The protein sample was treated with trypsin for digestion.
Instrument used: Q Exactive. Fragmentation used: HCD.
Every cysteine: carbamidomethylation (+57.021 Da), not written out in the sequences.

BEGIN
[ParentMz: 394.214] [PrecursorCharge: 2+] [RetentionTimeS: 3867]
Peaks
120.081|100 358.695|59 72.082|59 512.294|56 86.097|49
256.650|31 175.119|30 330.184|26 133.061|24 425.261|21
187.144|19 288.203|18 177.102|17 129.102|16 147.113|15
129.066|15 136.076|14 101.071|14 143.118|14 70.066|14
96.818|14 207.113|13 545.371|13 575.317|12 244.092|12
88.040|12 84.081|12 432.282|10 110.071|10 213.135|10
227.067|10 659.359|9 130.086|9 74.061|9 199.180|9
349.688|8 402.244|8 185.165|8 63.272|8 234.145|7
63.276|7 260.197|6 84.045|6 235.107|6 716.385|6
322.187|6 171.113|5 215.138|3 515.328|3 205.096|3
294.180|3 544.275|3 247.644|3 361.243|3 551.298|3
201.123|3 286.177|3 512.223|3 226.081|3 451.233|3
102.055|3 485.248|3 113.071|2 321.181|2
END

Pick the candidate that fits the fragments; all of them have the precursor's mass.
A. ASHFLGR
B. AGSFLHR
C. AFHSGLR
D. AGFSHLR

(D)

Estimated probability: 0.99
Ions assigned: 86.097 L/I immonium; 101.071 a2; 110.071 H immonium; 120.081 F immonium; 129.066 b2; 175.119 y1; 177.102 int. GF-CO; 205.096 int. GF; 207.113 int. FS-CO; 235.107 int. FS; 247.644 y4-H2O++; 256.650 y4++; 288.203 y2; 321.181 y5-H2O++; 330.184 y5++; 349.688 y6-H2O++; 358.695 y6++; 425.261 y3; 485.248 int. FSHL; 512.294 y4; 659.359 y5; 716.385 y6